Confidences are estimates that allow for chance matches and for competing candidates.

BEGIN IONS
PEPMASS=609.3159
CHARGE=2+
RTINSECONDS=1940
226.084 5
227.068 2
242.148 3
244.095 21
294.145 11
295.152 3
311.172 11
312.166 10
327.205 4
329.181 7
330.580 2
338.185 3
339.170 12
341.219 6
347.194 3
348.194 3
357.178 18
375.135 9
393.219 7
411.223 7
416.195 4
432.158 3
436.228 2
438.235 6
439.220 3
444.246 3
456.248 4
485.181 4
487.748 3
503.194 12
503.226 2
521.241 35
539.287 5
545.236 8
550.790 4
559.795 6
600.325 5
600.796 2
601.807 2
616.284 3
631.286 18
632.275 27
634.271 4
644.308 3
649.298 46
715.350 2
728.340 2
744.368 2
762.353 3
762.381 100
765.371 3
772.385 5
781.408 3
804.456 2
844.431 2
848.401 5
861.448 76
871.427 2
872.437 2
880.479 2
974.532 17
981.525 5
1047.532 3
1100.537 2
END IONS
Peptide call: ENIVIQC(+71.04)EAK 0.99
Modified residues: propionamide on C7; Formula: C51H88N14O18S; Monoisotopic mass: 1216.6122 Da; Matched intensity: 77%; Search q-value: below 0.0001; Protein: Neuronal cell adhesion molecule (NRCAM, Q92823); Protein positions: 62-71; Precursor neutral mass: 1216.617 Da; Order taken from the database: E1-N2, E8-K10
Annotation:
- y(3), 347.194
- y(4), 521.241
- y(5), 649.298
- y(6), 762.381
- y(7), 861.448
- y(8), 974.532
- b(2), 244.095
- b(3), 357.178
- b(4), 456.248
- b(7), 871.427
- y(4)-H2O, 503.226
- y(5)-H2O, 631.286
- y(5)-NH3, 632.275
- y(6)-H2O, 744.368
- y(7)-NH3, 844.431
- b(2)-H2O, 226.084
- b(2)-NH3, 227.068
- b(3)-H2O, 339.170
- b(4)-H2O, 438.235
- b(4)-NH3, 439.220
- a(3), 329.181
- parent-NH3 2+, 600.796
- internal IQ, 242.148
- internal NIV, 327.205
- internal VIQ, 341.219
- internal C(+71.04)EA, 375.135
- internal IQC(+71.04), 416.195
- internal QC(+71.04)E, 432.158
- internal QC(+71.04)EA, 503.194
- internal IQC(+71.04)E, 545.236

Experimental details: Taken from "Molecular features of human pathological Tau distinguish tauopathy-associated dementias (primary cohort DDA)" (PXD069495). Sample: Homo sapiens. Proteins were digested with trypsin. Mass spectrometer used: timsTOF Pro.